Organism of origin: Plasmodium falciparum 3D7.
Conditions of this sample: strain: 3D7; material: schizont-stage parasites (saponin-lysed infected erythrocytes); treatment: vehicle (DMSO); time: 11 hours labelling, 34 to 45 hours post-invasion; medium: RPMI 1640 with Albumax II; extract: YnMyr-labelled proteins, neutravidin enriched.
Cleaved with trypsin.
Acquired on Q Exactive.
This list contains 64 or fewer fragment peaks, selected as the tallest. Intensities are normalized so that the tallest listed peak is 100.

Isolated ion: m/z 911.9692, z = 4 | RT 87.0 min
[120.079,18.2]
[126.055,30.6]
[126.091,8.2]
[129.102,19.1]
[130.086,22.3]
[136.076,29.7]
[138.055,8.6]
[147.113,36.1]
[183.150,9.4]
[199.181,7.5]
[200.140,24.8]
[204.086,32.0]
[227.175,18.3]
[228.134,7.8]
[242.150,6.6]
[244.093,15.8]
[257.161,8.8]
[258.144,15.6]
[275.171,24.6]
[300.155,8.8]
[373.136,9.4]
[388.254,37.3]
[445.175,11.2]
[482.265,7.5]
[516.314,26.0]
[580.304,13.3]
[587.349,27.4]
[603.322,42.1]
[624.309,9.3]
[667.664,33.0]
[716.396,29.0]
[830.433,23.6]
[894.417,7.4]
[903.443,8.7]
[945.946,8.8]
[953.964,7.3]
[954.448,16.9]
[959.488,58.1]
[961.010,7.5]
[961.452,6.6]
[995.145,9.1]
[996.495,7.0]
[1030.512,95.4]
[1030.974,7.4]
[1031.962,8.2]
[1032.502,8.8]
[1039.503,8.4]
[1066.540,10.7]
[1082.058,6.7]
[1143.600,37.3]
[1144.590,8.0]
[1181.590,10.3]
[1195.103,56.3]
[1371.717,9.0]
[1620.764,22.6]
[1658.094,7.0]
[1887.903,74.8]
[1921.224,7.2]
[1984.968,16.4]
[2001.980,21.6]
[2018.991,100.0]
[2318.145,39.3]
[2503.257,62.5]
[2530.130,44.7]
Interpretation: VETHIC[Carbamidomethyl]ANLNEKPNPSTLLEGALIAENEAQLQK
Certainty: 0.99
Other contenders: none found
PTMs: carbamidomethylation on C6 | Precursor error: -1.1 ppm | Backbone bonds with an ion: 16 of 32 | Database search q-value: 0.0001 | Protein match: Apical sushi protein (PF3D7_0405900, Q8I1W9) | Position in protein: 585-617 | Protein's organism: Plasmodium falciparum | Neutral mass: 3643.848 Da | Residues the ladder does not order: V1-I5, C6-N14, P15-L18, E20-G21
Identified fragments: 147.11 = y1 | 275.17 = y2 | 388.25 = y3 | 516.31 = y4 | 587.35 = y5 | 716.40 = y6 | 830.43 = y7 | 959.49 = y8 | 1030.51 = y9 | 1143.60 = y10 | 580.30 = b5 | 1620.76 = b14 | 2018.99 = b18 | 1066.54 = b19^2 | 2318.15 = b21 | 1195.10 = b22^2 | 129.10 = y1-H2O | 130.09 = y1-NH3 | 257.16 = y2-H2O | 258.14 = y2-NH3 | 894.42 = b16-NH3^2 | 1887.90 = b17-H2O | 2001.98 = b18-NH3 | 199.18 = internal LL-CO | 200.14 = internal NL-CO | 227.18 = internal LL | 228.13 = internal NL | 242.15 = internal QL | 244.09 = internal NE | 300.16 = internal LEG | 373.14 = internal ENE